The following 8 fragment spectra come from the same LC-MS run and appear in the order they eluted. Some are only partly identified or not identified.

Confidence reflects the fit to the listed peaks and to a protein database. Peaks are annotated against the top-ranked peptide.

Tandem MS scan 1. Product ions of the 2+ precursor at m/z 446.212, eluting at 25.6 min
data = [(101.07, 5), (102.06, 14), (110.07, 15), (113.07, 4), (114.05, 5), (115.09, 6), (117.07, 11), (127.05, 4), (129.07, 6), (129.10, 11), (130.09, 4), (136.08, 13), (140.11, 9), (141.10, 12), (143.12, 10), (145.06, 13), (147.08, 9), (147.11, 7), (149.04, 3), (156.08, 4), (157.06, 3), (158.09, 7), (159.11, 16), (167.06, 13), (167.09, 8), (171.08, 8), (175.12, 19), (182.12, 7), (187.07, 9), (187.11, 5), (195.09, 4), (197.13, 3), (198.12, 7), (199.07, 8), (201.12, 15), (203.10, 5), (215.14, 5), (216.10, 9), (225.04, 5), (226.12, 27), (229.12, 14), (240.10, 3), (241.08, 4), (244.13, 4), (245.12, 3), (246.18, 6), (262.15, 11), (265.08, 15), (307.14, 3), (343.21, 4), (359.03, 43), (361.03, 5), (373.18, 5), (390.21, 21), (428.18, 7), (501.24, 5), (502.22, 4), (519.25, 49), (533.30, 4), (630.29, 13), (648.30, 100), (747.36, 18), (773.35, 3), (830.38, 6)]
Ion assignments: 175.12 [y1 +R] | 262.15 [y2 +S] | 390.21 [y3 +Q] | 519.25 [y4 +E] | 648.30 [y5 +Q(deam)] | 747.36 [y6 +V] | 145.06 [b2 +GS] | 244.13 [b3 +V] | 502.22 [b5 +Q(deam)E] | 158.09 [y1-NH3] | 245.12 [y2-NH3] | 373.18 [y3-NH3] | 501.24 [y4-H2O] | 127.05 [b2-H2O] | 226.12 [b3-H2O] | 117.07 [a2] | 159.11 [internal SV-CO] | 187.11 [internal SV] | 201.12 [internal VQ(deam)-CO] | 216.10 [internal QS] | 229.12 [internal VQ(deam)] | 101.07 [imm(Q)] | 102.06 [imm(E)]
Putative peptide: GSVQ(deam)EQSR
Certainty: 0.99

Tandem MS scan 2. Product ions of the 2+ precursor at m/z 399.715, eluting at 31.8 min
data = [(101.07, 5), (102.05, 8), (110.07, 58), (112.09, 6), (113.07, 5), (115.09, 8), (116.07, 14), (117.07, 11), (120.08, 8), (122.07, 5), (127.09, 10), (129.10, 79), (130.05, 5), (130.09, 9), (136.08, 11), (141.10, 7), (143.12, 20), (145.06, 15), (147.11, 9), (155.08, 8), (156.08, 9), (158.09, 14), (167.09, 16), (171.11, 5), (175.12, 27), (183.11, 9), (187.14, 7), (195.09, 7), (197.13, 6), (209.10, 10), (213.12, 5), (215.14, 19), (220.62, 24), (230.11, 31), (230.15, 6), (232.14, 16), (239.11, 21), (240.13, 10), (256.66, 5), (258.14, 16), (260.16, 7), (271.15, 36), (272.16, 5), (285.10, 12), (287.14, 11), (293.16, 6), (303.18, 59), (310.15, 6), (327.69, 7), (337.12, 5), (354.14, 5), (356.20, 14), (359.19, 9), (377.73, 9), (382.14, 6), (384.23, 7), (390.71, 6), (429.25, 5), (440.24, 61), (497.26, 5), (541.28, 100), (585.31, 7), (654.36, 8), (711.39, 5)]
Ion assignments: 175.12 [y1 +R] | 232.14 [y2 +G] | 303.18 [y3 +A] | 440.24 [y4 +H] | 220.62 [y4++] | 541.28 [y5 +T] | 271.15 [y5++] | 654.36 [y6 +I] | 327.69 [y6++] | 711.39 [y7 +G] | 356.20 [y7++] | 145.06 [b2 +SG] | 258.14 [b3 +I] | 359.19 [b4 +T] | 158.09 [y1-NH3] | 240.13 [b3-H2O] | 117.07 [a2] | 230.15 [a3] | 390.71 [p-H2O++] | 143.12 [internal GI-CO] | 171.11 [internal GI] | 187.14 [internal IT-CO] | 197.13 [internal IT-H2O] | 209.10 [internal HA] | 215.14 [internal IT] | 239.11 [internal TH] | 310.15 [internal THA] | 110.07 [imm(H)] | 112.09 [imm(R-NH3)]
Putative peptide: SGITHAGR
Certainty: 0.99

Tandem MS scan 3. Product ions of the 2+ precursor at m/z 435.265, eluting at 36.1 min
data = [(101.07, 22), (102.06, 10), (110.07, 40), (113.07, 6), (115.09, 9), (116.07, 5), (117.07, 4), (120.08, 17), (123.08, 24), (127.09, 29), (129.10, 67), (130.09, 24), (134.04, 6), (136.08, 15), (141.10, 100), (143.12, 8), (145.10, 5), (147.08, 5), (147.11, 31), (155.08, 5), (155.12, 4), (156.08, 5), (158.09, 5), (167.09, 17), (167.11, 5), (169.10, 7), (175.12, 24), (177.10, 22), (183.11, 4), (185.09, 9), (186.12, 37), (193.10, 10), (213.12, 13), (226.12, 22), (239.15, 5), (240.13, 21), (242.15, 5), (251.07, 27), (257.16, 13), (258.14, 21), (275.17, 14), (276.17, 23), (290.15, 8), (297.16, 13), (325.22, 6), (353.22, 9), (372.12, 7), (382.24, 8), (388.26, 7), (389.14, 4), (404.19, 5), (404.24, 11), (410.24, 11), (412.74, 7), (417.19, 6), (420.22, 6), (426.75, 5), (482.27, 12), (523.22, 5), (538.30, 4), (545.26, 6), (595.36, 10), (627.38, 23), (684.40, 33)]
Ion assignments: 147.11 [y1 +K] | 275.17 [y2 +Q] | 388.26 [y3 +I] | 627.38 [y6 +PAA] | 684.40 [y7 +G] | 186.12 [b1 +(cam)-K] | 482.27 [b5] | 595.36 [b6 +I] | 129.10 [y1-H2O] | 130.09 [y1-NH3] | 257.16 [y2-H2O] | 258.14 [y2-NH3] | 226.12 [b2-NH3] | 426.75 [p-NH3++] | 240.13 [internal PAA] | 297.16 [internal GPAA] | 353.22 [internal PAAI] | 101.07 [imm(Q)]
Putative peptide: (cam)-KGPAAIQK
Certainty: 0.85
Runners-up: K(cam)GPAAIQK - 0.05
The site of the modification is ambiguous.

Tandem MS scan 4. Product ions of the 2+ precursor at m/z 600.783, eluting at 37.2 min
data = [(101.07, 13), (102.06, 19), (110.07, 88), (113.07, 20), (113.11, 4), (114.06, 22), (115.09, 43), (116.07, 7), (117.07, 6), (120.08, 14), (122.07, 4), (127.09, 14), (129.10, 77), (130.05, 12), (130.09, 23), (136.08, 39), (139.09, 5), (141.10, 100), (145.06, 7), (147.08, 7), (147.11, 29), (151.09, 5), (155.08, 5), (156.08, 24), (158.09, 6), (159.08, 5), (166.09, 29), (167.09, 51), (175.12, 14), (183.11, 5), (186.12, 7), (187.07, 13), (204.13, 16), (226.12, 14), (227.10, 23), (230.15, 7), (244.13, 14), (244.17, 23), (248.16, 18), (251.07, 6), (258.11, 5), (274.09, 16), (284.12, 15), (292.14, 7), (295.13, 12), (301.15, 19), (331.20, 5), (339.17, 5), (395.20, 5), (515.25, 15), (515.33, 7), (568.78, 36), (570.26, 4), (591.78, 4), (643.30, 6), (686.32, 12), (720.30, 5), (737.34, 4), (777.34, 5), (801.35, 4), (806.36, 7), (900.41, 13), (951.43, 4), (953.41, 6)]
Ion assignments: 147.11 [y1 +K] | 248.16 [y2 +T] | 395.20 [y3 +M(ox)] | 686.32 [y6 +GAY] | 801.35 [y7 +D] | 900.41 [y8 +V] | 186.12 [b1 +(cam)-K] | 301.15 [b2 +D] | 515.25 [b4 +VD] | 643.30 [b6 +GA] | 806.36 [b7 +Y] | 953.41 [b8 +M(ox)] | 129.10 [y1-H2O] | 130.09 [y1-NH3] | 230.15 [y2-H2O] | 331.20 [y3-CH4SO] | 284.12 [b2-NH3] | 568.78 [p-CH4SO++] | 591.78 [p-H2O++] | 136.08 [imm(Y)]
Putative peptide: (cam)-KDVDGAYM(ox)TK
Certainty: 0.60
Runners-up: KD(cam)VDGAYM(ox)TK - 0.10; K(cam)DVDGAYM(ox)TK - 0.05
The site of the modification is ambiguous.

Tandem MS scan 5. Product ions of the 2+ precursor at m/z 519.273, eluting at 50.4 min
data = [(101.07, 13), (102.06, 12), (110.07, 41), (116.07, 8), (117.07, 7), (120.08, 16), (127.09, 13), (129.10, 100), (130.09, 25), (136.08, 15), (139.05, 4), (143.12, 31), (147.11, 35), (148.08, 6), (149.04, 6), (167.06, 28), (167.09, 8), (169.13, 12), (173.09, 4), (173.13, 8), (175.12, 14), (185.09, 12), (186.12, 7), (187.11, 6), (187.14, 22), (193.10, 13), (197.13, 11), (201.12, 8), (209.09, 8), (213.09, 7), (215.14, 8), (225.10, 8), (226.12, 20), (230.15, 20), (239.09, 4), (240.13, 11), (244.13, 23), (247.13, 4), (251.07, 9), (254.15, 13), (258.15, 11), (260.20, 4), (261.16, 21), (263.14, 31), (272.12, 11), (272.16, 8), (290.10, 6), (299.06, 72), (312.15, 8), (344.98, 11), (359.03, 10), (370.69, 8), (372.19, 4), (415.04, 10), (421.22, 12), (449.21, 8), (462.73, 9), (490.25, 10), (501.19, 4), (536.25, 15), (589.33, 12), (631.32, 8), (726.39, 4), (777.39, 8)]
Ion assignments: 147.11 [y1 +K] | 261.16 [y2 +N] | 589.33 [y5 +SLQ] | 726.39 [y6 +H] | 197.13 [b2 +(+26)-LG] | 312.15 [b3 +D] | 449.21 [b4 +H] | 536.25 [b5 +S] | 777.39 [b7 +LQ] | 129.10 [y1-H2O] | 130.09 [y1-NH3] | 244.13 [y2-NH3] | 372.19 [y3-NH3] | 631.32 [b6-H2O] | 169.13 [a2] | 421.22 [a4] | 101.07 [imm(Q)] | 110.07 [imm(H)]
Putative peptide: (+26)-LGDHSLQNK
Certainty: 0.85

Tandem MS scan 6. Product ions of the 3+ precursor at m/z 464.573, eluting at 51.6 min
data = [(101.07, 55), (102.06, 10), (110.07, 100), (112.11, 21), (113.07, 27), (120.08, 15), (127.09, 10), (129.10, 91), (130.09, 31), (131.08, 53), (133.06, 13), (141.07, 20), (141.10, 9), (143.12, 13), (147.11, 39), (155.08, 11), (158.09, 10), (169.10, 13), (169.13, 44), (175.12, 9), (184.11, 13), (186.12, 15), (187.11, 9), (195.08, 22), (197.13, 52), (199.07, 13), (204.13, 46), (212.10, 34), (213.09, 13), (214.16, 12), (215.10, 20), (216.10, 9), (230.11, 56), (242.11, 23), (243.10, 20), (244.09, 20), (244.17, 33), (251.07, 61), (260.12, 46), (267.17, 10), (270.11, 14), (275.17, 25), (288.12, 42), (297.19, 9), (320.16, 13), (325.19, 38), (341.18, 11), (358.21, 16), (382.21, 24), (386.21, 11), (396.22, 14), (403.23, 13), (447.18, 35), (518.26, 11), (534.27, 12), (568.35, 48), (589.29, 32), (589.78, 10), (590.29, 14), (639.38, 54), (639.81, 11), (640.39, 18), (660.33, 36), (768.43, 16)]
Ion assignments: 147.11 [y1 +K] | 204.13 [y2 +G] | 275.17 [y3 +A] | 403.23 [y4 +Q] | 518.26 [y5 +D] | 589.29 [y6 +A] | 660.33 [y7 +A] | 534.27 [y11++] | 197.13 [b2 +(+26)-LG] | 325.19 [b3 +Q] | 382.21 [b4 +G] | 129.10 [y1-H2O] | 130.09 [y1-NH3] | 186.12 [y2-H2O] | 187.11 [y2-NH3] | 386.21 [y4-NH3] | 589.78 [y12-NH3++] | 112.11 [a1] | 169.13 [a2] | 297.19 [a3] | 101.07 [imm(Q)] | 110.07 [imm(H)]
Putative peptide: (+26)-LGQGVNHAADQAGK
Certainty: 0.90

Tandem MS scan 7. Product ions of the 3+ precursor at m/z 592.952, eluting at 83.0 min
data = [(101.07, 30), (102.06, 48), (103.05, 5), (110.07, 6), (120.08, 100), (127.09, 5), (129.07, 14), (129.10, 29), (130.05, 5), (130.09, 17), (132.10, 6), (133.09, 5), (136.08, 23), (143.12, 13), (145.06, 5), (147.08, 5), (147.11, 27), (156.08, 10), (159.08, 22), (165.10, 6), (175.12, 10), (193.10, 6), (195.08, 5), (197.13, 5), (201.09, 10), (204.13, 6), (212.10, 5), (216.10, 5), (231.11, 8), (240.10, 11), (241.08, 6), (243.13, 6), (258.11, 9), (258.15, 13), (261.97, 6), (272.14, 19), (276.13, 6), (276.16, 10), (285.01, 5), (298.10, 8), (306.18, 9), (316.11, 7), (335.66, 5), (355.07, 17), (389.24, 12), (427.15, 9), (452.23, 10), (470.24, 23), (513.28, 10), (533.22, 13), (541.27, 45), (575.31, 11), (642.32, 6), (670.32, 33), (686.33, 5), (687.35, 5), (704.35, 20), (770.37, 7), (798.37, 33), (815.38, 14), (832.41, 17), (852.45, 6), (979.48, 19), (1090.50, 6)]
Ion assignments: 147.11 [y1 +K] | 276.16 [y2 +E] | 389.24 [y3 +L] | 575.31 [y4 +E(cam)] | 704.35 [y5 +E] | 832.41 [y6 +Q] | 979.48 [y7 +F] | 272.14 [b2 +RD] | 470.24 [b4 +PT] | 541.27 [b5 +A] | 670.32 [b6 +E] | 335.66 [b6++] | 798.37 [b7 +Q] | 129.10 [y1-H2O] | 130.09 [y1-NH3] | 258.15 [y2-H2O] | 686.33 [y5-H2O] | 815.38 [y6-NH3] | 1090.50 [y8-NH3] | 452.23 [b4-H2O] | 513.28 [a5] | 642.32 [a6] | 770.37 [a7] | 201.09 [internal AE] | 240.10 [internal EQ-H2O] | 243.13 [internal LE] | 258.11 [internal EQ] | 276.13 [internal QF] | 298.10 [internal EE(cam)-H2O] | 316.11 [internal EE(cam)] | 101.07 [imm(Q)] | 102.06 [imm(E)] | 120.08 [imm(F)]
Putative peptide: RDPTAEQFQEE(cam)LEK
Certainty: 0.65
Runners-up: RDPTAEQFQE(cam)ELEK - 0.05
The site of the modification is ambiguous.

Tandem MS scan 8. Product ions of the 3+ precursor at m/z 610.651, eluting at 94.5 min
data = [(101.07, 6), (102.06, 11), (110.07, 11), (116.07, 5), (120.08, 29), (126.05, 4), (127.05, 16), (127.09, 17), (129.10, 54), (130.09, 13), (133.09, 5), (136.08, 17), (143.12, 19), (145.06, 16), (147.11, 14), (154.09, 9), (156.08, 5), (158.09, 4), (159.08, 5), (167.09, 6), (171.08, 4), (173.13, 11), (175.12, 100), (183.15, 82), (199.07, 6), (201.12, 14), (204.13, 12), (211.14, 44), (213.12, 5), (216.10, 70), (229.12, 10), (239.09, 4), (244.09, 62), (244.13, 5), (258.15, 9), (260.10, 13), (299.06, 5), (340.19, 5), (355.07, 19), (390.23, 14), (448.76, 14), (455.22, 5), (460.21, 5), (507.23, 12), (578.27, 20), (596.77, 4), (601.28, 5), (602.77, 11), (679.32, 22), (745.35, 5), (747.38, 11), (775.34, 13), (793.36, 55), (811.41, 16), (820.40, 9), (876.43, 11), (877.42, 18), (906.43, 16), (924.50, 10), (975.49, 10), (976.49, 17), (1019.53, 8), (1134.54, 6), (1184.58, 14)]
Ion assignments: 175.12 [y1 +R] | 507.23 [y3 +NW(diox)] | 578.27 [y4 +A] | 679.32 [y5 +T] | 793.36 [y6 +N] | 906.43 [y7 +I] | 1019.53 [y8 +L] | 1134.54 [y9 +D] | 211.14 [b2 +IP] | 811.41 [b7] | 924.50 [b8 +L] | 158.09 [y1-NH3] | 775.34 [y6-H2O] | 745.35 [y12-NH3++] | 340.19 [b6-NH3++] | 183.15 [a2] | 455.22 [internal PIED] | 102.06 [imm(E)]
Putative peptide: IPIEDKDLINTANW(diox)R
Certainty: 0.90

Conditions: The sample under study is from Homo sapiens. The study evaluates tape stripping of the stratum corneum as a non-invasive way to profile the skin proteome in actinic keratosis. Tape strips from lesional and normal skin of five patients were analysed by label-free LC-MS/MS, each in two technical replicate injections. Tape-stripped stratum corneum; RapiGest extraction with sonication and heating, TCEP reduction, iodoacetamide alkylation, trypsin digestion, Oasis HLB desalting; label-free LC-MS/MS on Q Exactive. The sample: material: skin stratum corneum (tape strip); clinical group: normal skin. The sample was digested using trypsin. Spectra were recorded on Q Exactive using HCD fragmentation.